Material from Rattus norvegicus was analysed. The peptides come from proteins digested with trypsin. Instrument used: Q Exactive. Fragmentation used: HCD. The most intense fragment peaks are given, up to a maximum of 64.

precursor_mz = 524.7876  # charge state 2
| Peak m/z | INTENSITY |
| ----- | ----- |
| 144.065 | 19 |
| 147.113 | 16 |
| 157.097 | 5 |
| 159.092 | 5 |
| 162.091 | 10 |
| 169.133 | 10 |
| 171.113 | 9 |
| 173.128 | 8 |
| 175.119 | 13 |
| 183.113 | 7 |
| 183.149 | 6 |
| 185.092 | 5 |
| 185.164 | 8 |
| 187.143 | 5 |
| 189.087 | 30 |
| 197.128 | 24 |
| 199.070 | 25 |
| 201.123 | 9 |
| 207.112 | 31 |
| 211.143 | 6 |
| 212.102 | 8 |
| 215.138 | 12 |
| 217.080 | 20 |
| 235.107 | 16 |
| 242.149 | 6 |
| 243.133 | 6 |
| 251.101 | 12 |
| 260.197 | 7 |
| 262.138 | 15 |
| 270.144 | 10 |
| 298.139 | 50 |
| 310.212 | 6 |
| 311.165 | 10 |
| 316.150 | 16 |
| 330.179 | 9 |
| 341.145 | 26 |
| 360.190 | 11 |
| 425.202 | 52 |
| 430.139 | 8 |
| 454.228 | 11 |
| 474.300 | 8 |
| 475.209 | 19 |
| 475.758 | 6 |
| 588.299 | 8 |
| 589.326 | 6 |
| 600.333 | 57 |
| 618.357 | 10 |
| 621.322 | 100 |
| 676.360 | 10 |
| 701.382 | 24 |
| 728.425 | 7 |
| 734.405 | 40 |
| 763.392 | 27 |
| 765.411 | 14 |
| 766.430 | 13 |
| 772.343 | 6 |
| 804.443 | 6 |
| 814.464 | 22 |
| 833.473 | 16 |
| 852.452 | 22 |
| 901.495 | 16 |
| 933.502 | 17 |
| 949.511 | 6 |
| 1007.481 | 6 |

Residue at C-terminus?
Lysine, K.

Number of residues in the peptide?
9 residues.

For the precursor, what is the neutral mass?
From (m/z − 1.00728) × 2 we get 1047.561 Da.

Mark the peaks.
147.113 y1
260.197 y2
600.333 y5
701.382 y6
814.464 y7
901.495 y8
235.107 b2
330.179 b3-H2O
772.343 b7-NH3
207.112 a2

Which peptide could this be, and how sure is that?
FSLTPNEIK
Match probability: 99%
Other candidates: none in contention

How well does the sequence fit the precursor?
The calculated value is m/z 524.7873, and the resulting error is +0.6 ppm.